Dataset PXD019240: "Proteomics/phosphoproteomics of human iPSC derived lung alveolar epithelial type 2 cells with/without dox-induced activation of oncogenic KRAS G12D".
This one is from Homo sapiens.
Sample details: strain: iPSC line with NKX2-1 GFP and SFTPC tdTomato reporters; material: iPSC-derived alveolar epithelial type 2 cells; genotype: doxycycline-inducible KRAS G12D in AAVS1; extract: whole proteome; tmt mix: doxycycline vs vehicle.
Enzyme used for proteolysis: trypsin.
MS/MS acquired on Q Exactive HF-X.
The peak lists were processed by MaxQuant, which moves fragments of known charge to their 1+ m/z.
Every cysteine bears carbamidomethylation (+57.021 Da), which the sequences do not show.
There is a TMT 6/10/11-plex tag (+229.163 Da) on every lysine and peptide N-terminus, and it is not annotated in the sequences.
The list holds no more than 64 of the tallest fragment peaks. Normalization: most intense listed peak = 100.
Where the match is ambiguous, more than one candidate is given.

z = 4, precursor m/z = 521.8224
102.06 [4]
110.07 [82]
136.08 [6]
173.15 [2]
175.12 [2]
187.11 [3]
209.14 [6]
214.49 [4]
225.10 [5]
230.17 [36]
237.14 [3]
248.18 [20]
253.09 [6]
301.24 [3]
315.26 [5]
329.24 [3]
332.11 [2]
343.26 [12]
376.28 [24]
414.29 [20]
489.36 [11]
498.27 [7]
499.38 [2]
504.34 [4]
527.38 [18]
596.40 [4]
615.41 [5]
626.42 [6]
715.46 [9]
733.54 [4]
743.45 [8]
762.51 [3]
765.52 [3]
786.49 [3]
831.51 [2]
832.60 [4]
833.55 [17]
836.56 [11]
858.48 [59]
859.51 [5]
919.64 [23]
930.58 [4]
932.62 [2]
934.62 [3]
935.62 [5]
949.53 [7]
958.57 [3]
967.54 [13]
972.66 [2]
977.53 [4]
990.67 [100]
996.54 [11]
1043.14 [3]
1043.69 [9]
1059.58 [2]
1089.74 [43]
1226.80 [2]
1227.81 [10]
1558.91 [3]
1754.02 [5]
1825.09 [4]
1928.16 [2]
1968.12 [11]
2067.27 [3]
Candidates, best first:
1) LAISEDHVASVKK	99%
Mods: only the fixed ones | Chemical formula: C85[13C]12H165N20[15N]3O26 | Theoretical neutral mass: 2083.2610 Da | Share of listed intensity explained: 70% | Bond coverage: 11 of 12 | Protein match: Echinoderm microtubule-associated protein-like 4 (EML4, Q9HC35) | Position in protein: 52-64 | Measured neutral mass: 2083.260 Da
Peak identities: 102.06 = imm. E, 110.07 = imm. H, 187.11 = SV internal, 209.14 = HV-CO internal, 225.10 = DH-CO internal, 230.17 = cleaved tag, 237.14 = HV internal, 253.09 = DH internal, 315.26 = a1, 332.11 = SED internal, 343.26 = b1, 376.28 = y1, 414.29 = b2, 498.27 = b7²⁺, 499.38 = a3, 527.38 = b3, 596.40 = b4-H2O, 715.46 = a5, 733.54 = y2, 743.45 = b5, 832.60 = y3, 858.48 = b6, 919.64 = y4, 972.66 = y5-H2O, 977.53 = b7-H2O, 990.67 = y5, 1089.74 = y6, 1226.80 = y7